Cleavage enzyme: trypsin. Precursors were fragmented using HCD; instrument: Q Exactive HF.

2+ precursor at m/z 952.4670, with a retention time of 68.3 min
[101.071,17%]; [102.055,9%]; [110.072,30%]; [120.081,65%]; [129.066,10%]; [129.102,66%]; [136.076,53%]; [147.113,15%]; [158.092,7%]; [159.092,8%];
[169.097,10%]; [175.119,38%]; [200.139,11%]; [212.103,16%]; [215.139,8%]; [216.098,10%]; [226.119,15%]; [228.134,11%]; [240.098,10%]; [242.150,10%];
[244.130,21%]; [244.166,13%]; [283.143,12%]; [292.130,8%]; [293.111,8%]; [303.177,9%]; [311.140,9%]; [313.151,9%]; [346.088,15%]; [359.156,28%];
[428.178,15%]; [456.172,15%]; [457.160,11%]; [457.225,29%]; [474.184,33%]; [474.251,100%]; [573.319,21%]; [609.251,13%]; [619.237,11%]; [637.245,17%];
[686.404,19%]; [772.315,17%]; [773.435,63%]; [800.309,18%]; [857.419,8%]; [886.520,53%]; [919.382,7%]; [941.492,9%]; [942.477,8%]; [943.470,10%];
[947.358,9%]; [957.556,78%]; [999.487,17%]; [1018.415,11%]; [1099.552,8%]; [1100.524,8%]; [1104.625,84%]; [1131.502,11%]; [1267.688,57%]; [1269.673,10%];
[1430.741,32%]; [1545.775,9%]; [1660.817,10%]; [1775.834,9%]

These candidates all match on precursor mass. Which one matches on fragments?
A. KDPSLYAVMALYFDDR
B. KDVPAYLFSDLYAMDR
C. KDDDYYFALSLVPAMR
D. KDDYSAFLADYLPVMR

Selected: C, KDDDYYFALSLVPAMR. Matched fragment ions of the b and y series: 4 for A, 4 for B, 20 for C and 7 for D.

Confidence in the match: very strong, 99%
Marked peaks:
120.081: Imm-F
136.076: Imm-Y
158.092: y1-NH3
169.097: internal-PA
175.119: y1
226.119: b2-H2O
244.130: b2
283.143: internal-YF-CO
311.140: internal-YF
346.088: internal-DDD
359.156: b3
456.172: b4-H2O
457.160: b4-NH3
457.225: y4-NH3
474.184: b4
474.251: y4
573.319: y5
609.251: a5
619.237: b5-H2O
637.245: b5
686.404: y6
772.315: a6
773.435: y7
800.309: b6
886.520: y8
943.470: precursor-H2O++
957.556: y9
1018.415: b8
1104.625: y10
1131.502: b9
1267.688: y11
1430.741: y12
1545.775: y13
1660.817: y14
1775.834: y15